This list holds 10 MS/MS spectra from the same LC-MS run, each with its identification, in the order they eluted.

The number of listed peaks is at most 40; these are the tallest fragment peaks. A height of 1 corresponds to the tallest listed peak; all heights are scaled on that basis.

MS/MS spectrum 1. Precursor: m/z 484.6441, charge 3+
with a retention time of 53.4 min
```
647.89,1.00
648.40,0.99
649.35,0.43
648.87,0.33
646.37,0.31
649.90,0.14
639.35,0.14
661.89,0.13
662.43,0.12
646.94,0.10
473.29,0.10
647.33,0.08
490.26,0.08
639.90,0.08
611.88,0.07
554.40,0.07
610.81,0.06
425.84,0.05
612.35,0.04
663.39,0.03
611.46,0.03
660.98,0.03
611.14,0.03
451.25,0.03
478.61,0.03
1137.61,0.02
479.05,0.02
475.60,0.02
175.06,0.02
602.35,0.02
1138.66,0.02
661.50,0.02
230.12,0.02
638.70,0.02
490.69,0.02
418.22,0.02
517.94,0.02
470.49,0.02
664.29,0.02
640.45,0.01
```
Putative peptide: [TMTpro]-LK[TMTpro]EQLGR
Confidence: 90%
Precursor error: -0.8 ppm; Order not fixed by the main ion series: L1-K2
Marked peaks: 175.06 y1; 473.29 y4; 602.35 y5; 425.84 b2²⁺; 490.26 b3²⁺; 554.40 b4²⁺; 610.81 b5²⁺; 639.35 b6²⁺; 478.61 precursor-H2O³⁺

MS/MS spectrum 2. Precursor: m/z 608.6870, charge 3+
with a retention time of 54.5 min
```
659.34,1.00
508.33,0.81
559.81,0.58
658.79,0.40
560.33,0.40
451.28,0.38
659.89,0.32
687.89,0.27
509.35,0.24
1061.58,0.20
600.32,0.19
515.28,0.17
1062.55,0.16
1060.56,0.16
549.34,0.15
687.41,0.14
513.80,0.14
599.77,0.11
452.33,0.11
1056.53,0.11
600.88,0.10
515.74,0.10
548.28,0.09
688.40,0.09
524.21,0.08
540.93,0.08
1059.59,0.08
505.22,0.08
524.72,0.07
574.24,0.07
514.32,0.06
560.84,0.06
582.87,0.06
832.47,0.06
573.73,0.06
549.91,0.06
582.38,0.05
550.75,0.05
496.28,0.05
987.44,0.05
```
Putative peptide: [TMTpro]-EGNVGAGTGAVVGK[TMTpro]
Confidence: 90%
Precursor error: -0.3 ppm; Order not fixed by the main ion series: E1-A6, G7-G9
Marked peaks: 451.28 y1; 508.33 y2; 832.47 b6; 524.21 b9²⁺; 559.81 b10²⁺; 659.34 b12²⁺; 515.28 b9-H2O²⁺; 600.32 b11-H2O²⁺; 452.33 y1 iso1; 509.35 y2 iso1

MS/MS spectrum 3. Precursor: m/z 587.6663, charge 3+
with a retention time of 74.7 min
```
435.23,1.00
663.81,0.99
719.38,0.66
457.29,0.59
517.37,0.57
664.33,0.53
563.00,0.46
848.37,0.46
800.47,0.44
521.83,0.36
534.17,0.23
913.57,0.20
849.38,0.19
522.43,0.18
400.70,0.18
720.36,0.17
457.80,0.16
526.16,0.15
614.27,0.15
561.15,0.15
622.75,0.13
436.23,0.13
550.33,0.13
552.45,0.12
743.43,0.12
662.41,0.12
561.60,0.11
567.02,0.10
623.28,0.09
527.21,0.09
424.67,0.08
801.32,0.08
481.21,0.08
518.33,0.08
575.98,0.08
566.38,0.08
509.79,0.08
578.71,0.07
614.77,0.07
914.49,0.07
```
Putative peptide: [TMTpro]-LVPEGIEGQVPYR
Confidence: 99%
Precursor error: -1.3 ppm; Order not fixed by the main ion series: L1-V2, P3-E4, P11-R13
Marked peaks: 435.23 y3; 534.17 y4; 662.41 y5; 719.38 y6; 848.37 y7; 424.67 y7²⁺; 481.21 y8²⁺; 509.79 y9²⁺; 622.75 y11²⁺; 517.37 b2; 743.43 b4; 800.47 b5; 913.57 b6; 457.29 b6²⁺; 521.83 b7²⁺; 550.33 b8²⁺; 663.81 b10²⁺; 436.23 y3 iso1; 518.33 b2 iso1; 720.36 y6 iso1; 801.32 b5 iso1; 849.38 y7 iso1; 914.49 b6 iso1

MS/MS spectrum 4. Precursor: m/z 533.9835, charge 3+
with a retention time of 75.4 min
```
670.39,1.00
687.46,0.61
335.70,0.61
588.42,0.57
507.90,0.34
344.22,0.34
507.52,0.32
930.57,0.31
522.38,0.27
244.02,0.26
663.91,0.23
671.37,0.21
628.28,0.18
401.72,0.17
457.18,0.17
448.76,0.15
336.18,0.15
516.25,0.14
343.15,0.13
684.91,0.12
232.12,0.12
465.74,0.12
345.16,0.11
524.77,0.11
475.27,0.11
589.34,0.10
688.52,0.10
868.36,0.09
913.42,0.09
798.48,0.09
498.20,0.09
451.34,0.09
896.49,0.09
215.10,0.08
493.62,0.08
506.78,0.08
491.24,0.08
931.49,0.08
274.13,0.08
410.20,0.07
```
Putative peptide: [TMTpro]-GILVDQPEVLGR
Confidence: 99%
Precursor error: -1.9 ppm; Order not fixed by the main ion series: G1-I2, P7-V9, G11-R12
Marked peaks: 232.12 y2; 670.39 y6; 335.70 y6²⁺; 798.48 y7; 913.42 y8; 457.18 y8²⁺; 506.78 y9²⁺; 475.27 b2; 588.42 b3; 687.46 b4; 344.22 b4²⁺; 930.57 b6; 465.74 b6²⁺; 628.28 b9²⁺; 684.91 b10²⁺; 215.10 y2-NH3; 589.34 b3 iso1; 671.37 y6 iso1; 688.52 b4 iso1; 931.49 b6 iso1

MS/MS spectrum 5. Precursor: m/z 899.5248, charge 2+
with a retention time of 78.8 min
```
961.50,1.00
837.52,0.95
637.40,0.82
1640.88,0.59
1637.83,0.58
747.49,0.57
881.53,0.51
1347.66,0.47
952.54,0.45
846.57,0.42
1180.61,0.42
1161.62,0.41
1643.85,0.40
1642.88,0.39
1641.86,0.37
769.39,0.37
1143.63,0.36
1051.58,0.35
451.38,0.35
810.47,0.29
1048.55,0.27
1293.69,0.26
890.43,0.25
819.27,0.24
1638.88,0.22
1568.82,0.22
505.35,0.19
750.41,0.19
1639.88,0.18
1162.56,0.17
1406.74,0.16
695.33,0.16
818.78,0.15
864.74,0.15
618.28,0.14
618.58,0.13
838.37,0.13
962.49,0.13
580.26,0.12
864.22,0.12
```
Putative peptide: [TMTpro]-SLLEVDSIGEK[TMTpro]
Confidence: 99%
Precursor error: -1.7 ppm; Order not fixed by the main ion series: none
Marked peaks: 451.38 y1; 580.26 y2; 637.40 y3; 750.41 y4; 837.52 y5; 952.54 y6; 1051.58 y7; 1180.61 y8; 1293.69 y9; 1406.74 y10; 505.35 b2; 618.28 b3; 747.49 b4; 846.57 b5; 961.50 b6; 1048.55 b7; 1161.62 b8; 1347.66 b10; 1143.63 b8-H2O; 890.43 precursor-H2O²⁺; 838.37 y5 iso1; 962.49 b6 iso1

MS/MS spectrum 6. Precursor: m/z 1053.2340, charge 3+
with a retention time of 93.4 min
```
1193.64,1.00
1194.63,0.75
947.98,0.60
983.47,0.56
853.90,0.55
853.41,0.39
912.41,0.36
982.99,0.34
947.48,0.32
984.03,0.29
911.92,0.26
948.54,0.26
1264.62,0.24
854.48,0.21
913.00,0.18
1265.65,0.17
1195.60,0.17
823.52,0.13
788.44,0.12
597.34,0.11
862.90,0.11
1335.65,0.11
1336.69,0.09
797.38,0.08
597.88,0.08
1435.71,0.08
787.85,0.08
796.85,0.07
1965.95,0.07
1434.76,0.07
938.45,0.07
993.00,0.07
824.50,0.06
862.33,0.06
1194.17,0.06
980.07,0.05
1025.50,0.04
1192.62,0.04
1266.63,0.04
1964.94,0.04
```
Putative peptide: [TMTpro]-GALEEAGALEYTTIVAAPASDPAGFK[TMTpro]
Confidence: 90%
Precursor error: -1.2 ppm; Order not fixed by the main ion series: G1-I14, P18-A19, P22-K26
Marked peaks: 823.52 y5; 938.45 y6; 1025.50 y7; 1193.64 y9; 597.34 y9²⁺; 1264.62 y10; 1335.65 y11; 1434.76 y12; 862.90 b14²⁺; 912.41 b15²⁺; 947.98 b16²⁺; 1964.94 b17; 983.47 b17²⁺; 796.85 b13-H2O²⁺; 853.41 b14-H2O²⁺; 824.50 y5 iso1; 1265.65 y10 iso1; 1336.69 y11 iso1; 1435.71 y12 iso1

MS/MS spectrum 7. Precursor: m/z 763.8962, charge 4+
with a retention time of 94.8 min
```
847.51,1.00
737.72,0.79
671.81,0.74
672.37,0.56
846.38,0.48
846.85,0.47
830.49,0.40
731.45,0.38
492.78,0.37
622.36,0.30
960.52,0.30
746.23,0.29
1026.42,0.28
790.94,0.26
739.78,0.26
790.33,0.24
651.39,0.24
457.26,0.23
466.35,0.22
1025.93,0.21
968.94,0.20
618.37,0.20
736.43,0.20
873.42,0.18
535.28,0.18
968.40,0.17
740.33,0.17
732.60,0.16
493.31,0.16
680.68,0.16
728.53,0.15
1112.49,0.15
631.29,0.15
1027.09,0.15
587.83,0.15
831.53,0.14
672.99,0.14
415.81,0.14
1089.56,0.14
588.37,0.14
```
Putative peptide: [TMTpro]-ALELVTADGSVLTC[Carbamidomethyl]SAAENPDVFAAAR
Confidence: 90%
Precursor error: +1.6 ppm; Order not fixed by the main ion series: A1-E3, T6-A7, G9-V11, C14-A17, P20-V22, F23-R27
Marked peaks: 535.28 y5; 846.38 y8; 960.52 y9; 1089.56 y10; 739.78 y14²⁺; 790.33 y15²⁺; 846.85 y16²⁺; 968.94 y19²⁺; 1026.42 y20²⁺; 1112.49 y22²⁺; 618.37 b3; 731.45 b4; 830.49 b5; 732.60 b4 iso1; 831.53 b5 iso1

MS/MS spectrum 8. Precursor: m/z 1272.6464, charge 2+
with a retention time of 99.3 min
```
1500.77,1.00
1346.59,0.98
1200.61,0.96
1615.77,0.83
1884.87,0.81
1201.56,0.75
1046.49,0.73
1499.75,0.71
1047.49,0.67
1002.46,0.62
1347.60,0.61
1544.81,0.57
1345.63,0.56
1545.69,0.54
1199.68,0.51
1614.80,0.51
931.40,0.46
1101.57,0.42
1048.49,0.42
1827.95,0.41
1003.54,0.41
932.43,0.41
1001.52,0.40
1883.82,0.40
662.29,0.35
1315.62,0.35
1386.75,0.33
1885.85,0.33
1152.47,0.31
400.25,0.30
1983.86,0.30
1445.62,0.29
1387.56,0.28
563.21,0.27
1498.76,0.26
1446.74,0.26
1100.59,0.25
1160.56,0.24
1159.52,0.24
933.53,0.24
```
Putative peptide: [TMTpro]-EEVGPDDIADVVGSWTGIPAGR
Confidence: 90%
Precursor error: -1.8 ppm; Order not fixed by the main ion series: E1-E2, G4-D6, A9-D10, G13-I18, P19-R22
Marked peaks: 400.25 y4; 1001.52 y10; 1100.59 y11; 1199.68 y12; 1498.76 y15; 563.21 b2; 662.29 b3; 931.40 b6; 1046.49 b7; 1159.52 b8; 1345.63 b10

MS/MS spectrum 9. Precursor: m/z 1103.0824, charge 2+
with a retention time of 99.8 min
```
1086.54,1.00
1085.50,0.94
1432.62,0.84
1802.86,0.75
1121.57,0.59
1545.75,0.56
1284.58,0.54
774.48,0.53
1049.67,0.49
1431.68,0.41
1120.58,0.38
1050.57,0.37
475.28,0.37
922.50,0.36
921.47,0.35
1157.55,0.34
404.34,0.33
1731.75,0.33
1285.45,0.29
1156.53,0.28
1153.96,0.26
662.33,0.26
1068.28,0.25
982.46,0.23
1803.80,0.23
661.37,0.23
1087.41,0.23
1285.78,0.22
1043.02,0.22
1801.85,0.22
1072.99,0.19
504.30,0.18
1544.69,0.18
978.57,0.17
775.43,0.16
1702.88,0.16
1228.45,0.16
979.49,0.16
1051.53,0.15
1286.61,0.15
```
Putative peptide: [TMTpro]-VAWLFGAAPQGLADDVDR
Confidence: 99%
Precursor error: -2.2 ppm; Order not fixed by the main ion series: P9-D14, D15-R18
Marked peaks: 504.30 y4; 1085.50 y10; 1156.53 y11; 1284.58 y13; 1431.68 y14; 1544.69 y15; 1801.85 y17; 404.34 b1; 475.28 b2; 661.37 b3; 774.48 b4; 921.47 b5; 978.57 b6; 1049.67 b7; 1120.58 b8; 775.43 b4 iso1; 1050.57 b7 iso1; 1285.45 y13 iso1

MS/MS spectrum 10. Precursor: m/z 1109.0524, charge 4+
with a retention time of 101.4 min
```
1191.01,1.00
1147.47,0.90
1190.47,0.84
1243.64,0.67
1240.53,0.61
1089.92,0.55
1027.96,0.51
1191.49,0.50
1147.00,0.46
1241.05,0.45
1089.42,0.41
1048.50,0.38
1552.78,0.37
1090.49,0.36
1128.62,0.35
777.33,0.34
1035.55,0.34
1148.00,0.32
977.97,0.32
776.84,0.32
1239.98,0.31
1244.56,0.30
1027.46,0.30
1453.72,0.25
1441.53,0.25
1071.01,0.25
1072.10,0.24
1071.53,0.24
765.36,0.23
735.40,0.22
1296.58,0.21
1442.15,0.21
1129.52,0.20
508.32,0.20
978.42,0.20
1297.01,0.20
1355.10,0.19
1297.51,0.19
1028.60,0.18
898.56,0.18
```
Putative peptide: [TMTpro]-GILFYTEDPIVSSDIVSDPASC[Carbamidomethyl]TFDSSLTM[Oxidation]VQEGK[TMTpro]
Confidence: 90%
Precursor error: -0.8 ppm; Order not fixed by the main ion series: G1-F4, T6-D8, P9-I10, S12-D14, P19-V31, Q32-E33, G34-K35
Marked peaks: 508.32 y2; 765.36 y4; 1089.92 y17²⁺; 1147.47 y18²⁺; 1191.01 y19²⁺; 1240.53 y20²⁺; 1296.58 y21²⁺; 1441.53 y24²⁺; 735.40 b4; 898.56 b5; 1243.64 b8; 1453.72 b10; 1552.78 b11; 1027.46 b16²⁺; 1071.01 b17²⁺; 1128.62 b7 or b18²⁺; 1244.56 b8 iso1

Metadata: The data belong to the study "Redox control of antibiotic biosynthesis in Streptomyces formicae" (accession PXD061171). The specimen is from Streptomyces formicae. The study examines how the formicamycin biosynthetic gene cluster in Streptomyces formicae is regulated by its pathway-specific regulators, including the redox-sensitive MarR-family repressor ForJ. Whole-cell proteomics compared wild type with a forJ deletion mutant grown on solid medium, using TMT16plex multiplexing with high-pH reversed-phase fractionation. The proteins had been digested by trypsin. Mass spectrometer: Orbitrap Eclipse. Fragmentation method: CID. Expect fragment mass errors of up to 0.5 m/z.